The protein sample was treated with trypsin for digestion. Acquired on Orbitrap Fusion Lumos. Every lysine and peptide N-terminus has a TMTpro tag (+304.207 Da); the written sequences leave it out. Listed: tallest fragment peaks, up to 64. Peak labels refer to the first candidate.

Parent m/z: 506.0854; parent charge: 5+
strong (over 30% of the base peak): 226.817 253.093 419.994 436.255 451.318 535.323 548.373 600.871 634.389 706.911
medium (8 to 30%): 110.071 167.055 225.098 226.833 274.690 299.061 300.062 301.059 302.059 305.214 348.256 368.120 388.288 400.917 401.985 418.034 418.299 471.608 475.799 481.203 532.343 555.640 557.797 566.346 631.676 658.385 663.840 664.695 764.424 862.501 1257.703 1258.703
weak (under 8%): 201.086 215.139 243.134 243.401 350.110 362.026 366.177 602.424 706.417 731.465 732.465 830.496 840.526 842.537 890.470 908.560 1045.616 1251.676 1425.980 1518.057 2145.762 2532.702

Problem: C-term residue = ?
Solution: K, that is, lysine.

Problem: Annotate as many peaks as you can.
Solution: {"451.318": "y1 +K", "475.799": "y5++", "532.343": "y6++ +I", "600.871": "y7++ +H", "400.917": "y7+++", "658.385": "y8++ +D", "706.911": "y9++ +P", "471.608": "y9+++", "764.424": "y10++ +D", "555.640": "y11+++ +H", "890.470": "y12++ +D", "631.676": "y13+++ +L", "664.695": "y14+++ +V", "436.255": "b1 +M", "535.323": "b2 +V", "634.389": "b3 +V", "862.501": "b5 +LD", "557.797": "b7++ +HD", "663.840": "b9++ +PD", "215.139": "int(TL)", "225.098": "int(DH-CO)", "243.134": "int(IE)", "253.093": "int(DH)", "366.177": "int(LDH)", "368.120": "int(DHD)", "481.203": "int(LDHD)", "110.071": "immonium H", "305.214": "whole tag"}

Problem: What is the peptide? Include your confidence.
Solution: MVVLDHDPDHIETLRK - very high

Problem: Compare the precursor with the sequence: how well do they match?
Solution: The calculated m/z equals 506.0857; accordingly, the error equals -0.6 ppm.

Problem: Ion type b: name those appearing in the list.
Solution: b1, b2, b3, b5, b7 and b9.

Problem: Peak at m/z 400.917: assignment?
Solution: The signal at m/z 400.917 corresponds to y7+++, namely the last 7 residues (HIETLRK), charge 3+.